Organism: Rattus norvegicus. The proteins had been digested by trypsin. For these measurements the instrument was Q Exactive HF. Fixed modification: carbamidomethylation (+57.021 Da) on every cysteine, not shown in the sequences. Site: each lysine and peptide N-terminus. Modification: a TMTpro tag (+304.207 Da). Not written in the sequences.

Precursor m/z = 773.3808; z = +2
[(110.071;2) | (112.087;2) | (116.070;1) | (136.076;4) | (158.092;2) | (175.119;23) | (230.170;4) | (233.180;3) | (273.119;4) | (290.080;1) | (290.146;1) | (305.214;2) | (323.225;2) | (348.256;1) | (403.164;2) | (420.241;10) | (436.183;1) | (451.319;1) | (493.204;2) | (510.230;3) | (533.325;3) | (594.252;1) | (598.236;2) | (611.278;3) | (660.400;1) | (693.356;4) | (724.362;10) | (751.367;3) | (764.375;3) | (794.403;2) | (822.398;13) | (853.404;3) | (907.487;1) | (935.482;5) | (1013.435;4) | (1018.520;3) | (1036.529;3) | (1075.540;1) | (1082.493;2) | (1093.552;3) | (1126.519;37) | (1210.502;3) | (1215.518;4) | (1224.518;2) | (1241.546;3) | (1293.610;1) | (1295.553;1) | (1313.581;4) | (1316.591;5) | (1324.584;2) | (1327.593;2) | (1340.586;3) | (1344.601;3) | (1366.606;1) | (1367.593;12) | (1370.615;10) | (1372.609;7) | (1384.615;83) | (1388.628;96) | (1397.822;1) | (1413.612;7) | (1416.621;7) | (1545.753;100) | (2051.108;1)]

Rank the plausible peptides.
DLCELTGYDR
Posterior probability: 99%
Alternatives: none

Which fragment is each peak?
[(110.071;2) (?) | (112.087;2) (immonium R-NH3) | (116.070;1) (?) | (136.076;4) (immonium Y) | (158.092;2) (y1-NH3) | (175.119;23) (y1) | (230.170;4) (?) | (233.180;3) (?) | (273.119;4) (y2-NH3) | (290.080;1) (?) | (290.146;1) (y2) | (305.214;2) (cleaved tag) | (323.225;2) (?) | (348.256;1) (?) | (403.164;2) (int(LCE)) | (420.241;10) (b1) | (436.183;1) (y3-NH3) | (451.319;1) (?) | (493.204;2) (y4-NH3) | (510.230;3) (y4) | (533.325;3) (b2) | (594.252;1) (y5-NH3) | (598.236;2) (?) | (611.278;3) (y5) | (660.400;1) (?) | (693.356;4) (b3) | (724.362;10) (y6) | (751.367;3) (?) | (764.375;3) (prec-H2O²⁺) | (794.403;2) (a4) | (822.398;13) (b4) | (853.404;3) (y7) | (907.487;1) (a5) | (935.482;5) (b5) | (1013.435;4) (y8) | (1018.520;3) (b6-H2O) | (1036.529;3) (b6) | (1075.540;1) (b7-H2O) | (1082.493;2) (?) | (1093.552;3) (b7) | (1126.519;37) (y9) | (1210.502;3) (?) | (1215.518;4) (?) | (1224.518;2) (?) | (1241.546;3) (?) | (1293.610;1) (?) | (1295.553;1) (?) | (1313.581;4) (?) | (1316.591;5) (?) | (1324.584;2) (?) | (1327.593;2) (?) | (1340.586;3) (?) | (1344.601;3) (?) | (1366.606;1) (?) | (1367.593;12) (?) | (1370.615;10) (?) | (1372.609;7) (?) | (1384.615;83) (?) | (1388.628;96) (?) | (1397.822;1) (?) | (1413.612;7) (?) | (1416.621;7) (?) | (1545.753;100) (prec) | (2051.108;1) (?)]

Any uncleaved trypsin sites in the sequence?
There are none.